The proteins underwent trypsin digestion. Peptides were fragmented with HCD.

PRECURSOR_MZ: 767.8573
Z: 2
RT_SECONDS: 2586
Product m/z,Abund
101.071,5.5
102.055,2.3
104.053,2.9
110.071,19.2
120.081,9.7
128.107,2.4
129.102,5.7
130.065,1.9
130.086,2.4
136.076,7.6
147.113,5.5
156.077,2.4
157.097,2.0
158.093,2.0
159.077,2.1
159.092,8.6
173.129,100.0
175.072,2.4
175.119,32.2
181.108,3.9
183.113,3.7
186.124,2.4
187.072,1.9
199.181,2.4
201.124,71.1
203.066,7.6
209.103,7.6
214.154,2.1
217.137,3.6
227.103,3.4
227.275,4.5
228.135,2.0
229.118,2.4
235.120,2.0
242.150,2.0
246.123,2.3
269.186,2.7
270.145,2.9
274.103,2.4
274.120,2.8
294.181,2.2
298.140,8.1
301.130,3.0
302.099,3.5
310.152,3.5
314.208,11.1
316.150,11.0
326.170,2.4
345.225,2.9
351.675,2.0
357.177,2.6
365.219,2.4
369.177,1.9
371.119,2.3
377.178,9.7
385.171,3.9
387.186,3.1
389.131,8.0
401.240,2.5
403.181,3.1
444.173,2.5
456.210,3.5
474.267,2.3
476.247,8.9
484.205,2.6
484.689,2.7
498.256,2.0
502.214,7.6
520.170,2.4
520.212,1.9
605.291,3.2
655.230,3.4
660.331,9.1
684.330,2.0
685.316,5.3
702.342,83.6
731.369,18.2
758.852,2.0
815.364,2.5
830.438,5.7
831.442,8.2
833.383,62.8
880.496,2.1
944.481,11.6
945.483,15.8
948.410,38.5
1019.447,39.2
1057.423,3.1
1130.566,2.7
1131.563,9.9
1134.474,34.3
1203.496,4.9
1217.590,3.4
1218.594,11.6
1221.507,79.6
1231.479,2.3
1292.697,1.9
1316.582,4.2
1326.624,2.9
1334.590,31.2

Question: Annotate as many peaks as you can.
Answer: 175.119: y1; 377.178: y3; 476.247: y4; 605.291: y5; 948.410: y8; 1019.447: y9; 1134.474: y10; 1221.507: y11; 1334.590: y12; 201.124: b2; 314.208: b3; 401.240: b4; 158.093: y1-NH3; 685.316: y6-NH3; 1203.496: y11-H2O; 1316.582: y12-H2O; 183.113: b2-H2O; 498.256: b5-H2O; 815.364: b8-H2O; 173.129: a2; 758.852: precursor-H2O 2+; 159.077: internal-DA-CO; 175.072: internal-SD-CO; 187.072: internal-DA; 203.066: internal-SD; 227.103: internal-PE; 229.118: internal-EV; 274.103: internal-SDA; 298.140: internal-LSD-H2O; 302.099: internal-DAD; 316.150: internal-LSD; 326.170: internal-PEV; 387.186: internal-LSDA; 389.131: internal-SDAD; 102.055: immonium E; 104.053: immonium M

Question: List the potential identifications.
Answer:
1) SILSDADMPEVSDR (99%)